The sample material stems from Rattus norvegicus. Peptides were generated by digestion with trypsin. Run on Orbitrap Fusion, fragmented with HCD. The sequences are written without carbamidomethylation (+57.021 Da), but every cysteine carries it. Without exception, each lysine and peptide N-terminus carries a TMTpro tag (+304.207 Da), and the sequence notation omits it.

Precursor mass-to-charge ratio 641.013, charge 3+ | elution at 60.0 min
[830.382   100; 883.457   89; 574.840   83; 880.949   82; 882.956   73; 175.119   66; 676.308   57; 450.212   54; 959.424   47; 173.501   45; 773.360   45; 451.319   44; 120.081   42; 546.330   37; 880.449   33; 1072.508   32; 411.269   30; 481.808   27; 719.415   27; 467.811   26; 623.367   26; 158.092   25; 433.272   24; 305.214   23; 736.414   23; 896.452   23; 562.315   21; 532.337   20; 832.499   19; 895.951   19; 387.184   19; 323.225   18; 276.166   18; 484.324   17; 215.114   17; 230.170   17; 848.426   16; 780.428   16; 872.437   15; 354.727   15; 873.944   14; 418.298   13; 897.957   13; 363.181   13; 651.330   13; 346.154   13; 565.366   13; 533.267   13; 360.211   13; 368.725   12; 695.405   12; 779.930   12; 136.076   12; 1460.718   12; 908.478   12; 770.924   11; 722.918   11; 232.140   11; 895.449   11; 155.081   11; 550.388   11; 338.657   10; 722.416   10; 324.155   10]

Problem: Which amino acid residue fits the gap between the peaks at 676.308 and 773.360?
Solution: The residue matching the gap of 97.052 is proline (P), residue mass 97.053.

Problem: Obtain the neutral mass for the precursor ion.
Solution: Evaluating 3 × (m/z − 1.00728) gives 1920.017 Da.

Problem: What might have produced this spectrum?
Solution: {"RFQLLEGPPESMGR": 0.99}

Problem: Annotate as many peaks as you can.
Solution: 830.382 -> y8 | 574.840 -> b7++ | 175.119 -> y1 | 676.308 -> y6 | 450.212 -> y4 | 959.424 -> y9 | 773.360 -> y7 | 120.081 -> immonium F | 546.330 -> b6++ | 1072.508 -> y10 | 481.808 -> b5++ | 719.415 -> b3-NH3 | 623.367 -> b8++ | 158.092 -> y1-NH3 | 305.214 -> intact tag | 736.414 -> b10++ | 832.499 -> b4-NH3 | 387.184 -> y7++ | 215.114 -> y2-NH3 | 780.428 -> b11++ isotope | 363.181 -> y3 | 346.154 -> y3-NH3 | 360.211 -> b3-NH3++ | 368.725 -> b3++ | 779.930 -> b11++ | 1460.718 -> y13 | 770.924 -> b11-H2O++ | 232.140 -> y2 | 155.081 -> int(GP) | 338.657 -> y6++ | 324.155 -> int(PPE)